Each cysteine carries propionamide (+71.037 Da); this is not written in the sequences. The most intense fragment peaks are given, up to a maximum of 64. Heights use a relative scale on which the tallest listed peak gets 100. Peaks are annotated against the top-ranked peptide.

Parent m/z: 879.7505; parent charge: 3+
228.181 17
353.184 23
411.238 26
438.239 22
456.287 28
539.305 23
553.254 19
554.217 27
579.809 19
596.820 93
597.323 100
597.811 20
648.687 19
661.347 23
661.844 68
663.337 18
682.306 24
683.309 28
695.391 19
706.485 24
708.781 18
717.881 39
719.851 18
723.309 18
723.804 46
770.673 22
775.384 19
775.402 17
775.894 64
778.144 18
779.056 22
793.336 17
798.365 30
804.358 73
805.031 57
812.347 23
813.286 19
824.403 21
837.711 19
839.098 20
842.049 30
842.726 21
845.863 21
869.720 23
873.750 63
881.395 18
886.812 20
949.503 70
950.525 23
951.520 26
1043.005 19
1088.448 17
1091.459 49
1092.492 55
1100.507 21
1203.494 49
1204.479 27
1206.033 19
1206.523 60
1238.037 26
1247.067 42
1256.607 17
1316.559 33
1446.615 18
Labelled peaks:
* 353.184 = b6-17^2+
* 438.239 = y3
* 456.287 = b4
* 539.305 = b9^2+
* 553.254 = y4
* 596.820 = b10^2+
* 597.323 = b10^2+ M+1
* 661.347 = b11^2+
* 682.306 = y5
* 717.881 = b12^2+
* 723.309 = y11^2+
* 770.673 = y18^3+
* 775.402 = b13^2+
* 793.336 = y6-18
* 804.358 = y19^3+
* 873.750 = precursor-18^3+
* 949.503 = b8
* 1043.005 = b17^2+
* 1088.448 = y8
* 1100.507 = b18^2+
* 1203.494 = y9
* 1206.033 = y19^2+
* 1316.559 = y10
Peptide call: LLTQHENIKN(+0.98)EIDNYEEDYQK 0.95
Theoretical neutral mass: 2636.2242 Da; Mass error: +2.1 ppm; Cleavages seen: 12 of 20; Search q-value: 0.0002; Protein match: Spectrin beta chain, non-erythrocytic 1 (SPTBN1, Q01082); Protein's organism: Homo sapiens; Measured neutral mass: 2636.230 Da; Order taken from the database: H5-I8, N14-E16, Y19-K21

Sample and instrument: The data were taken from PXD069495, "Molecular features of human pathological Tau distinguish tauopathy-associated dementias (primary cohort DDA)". The specimen is from Homo sapiens. Sample details: material: cerebral cortex; clinical group: Alzheimer disease; extract: sarkosyl-insoluble fraction. Cleavage enzyme: trypsin. For these measurements the instrument was timsTOF Pro.